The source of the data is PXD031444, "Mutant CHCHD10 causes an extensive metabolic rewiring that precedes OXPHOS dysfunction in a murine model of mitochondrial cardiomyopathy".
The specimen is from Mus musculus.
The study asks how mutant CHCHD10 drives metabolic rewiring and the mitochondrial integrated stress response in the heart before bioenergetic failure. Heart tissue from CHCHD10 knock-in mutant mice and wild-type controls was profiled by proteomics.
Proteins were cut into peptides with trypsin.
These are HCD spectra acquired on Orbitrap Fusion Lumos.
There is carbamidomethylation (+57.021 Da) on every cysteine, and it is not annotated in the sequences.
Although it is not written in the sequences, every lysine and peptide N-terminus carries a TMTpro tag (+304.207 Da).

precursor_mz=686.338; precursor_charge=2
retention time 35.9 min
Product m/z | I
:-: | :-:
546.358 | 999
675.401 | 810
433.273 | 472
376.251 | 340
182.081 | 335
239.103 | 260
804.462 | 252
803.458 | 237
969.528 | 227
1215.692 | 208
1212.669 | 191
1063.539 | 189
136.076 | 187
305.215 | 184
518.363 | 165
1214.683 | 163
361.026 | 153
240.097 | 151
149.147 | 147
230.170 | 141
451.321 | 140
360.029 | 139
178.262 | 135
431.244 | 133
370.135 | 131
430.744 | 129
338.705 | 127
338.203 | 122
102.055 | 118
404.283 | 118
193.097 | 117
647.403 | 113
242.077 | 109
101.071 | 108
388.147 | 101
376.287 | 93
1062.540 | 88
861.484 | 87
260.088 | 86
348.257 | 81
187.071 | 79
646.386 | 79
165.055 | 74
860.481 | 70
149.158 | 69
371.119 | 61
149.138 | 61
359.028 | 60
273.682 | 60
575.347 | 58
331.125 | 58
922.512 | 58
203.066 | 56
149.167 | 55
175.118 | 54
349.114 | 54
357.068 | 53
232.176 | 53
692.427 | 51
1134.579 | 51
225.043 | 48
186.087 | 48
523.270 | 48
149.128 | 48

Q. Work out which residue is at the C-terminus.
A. Y = tyrosine.

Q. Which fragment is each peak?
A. y1 (182.081), y2 (239.103), b1 (376.251), b2 (433.273), b3 (546.358), b4 (675.401), b5 (803.458), b6 (860.481), b8 (1062.540), a1 (348.257), a3 (518.363), a4 (647.403), int(QG) (186.087), int(DA) (187.071), int(SD) (203.066), int(GSD-H2O) (242.077), int(GSD) (260.088), int(GSDA) (331.125), int(QGSD) (388.147), imm(Q) (101.071), imm(E) (102.055), imm(Y) (136.076), whole tag (305.215)

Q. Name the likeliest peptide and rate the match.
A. AGLEQGSDAGY
Posterior probability: 99%
Alternatives: none

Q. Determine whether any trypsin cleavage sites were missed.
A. None.

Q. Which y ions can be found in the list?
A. y1 and y2.

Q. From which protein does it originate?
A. Trifunctional enzyme subunit alpha, mitochondrial (Hadha, Q8BMS1), residues 310 to 320.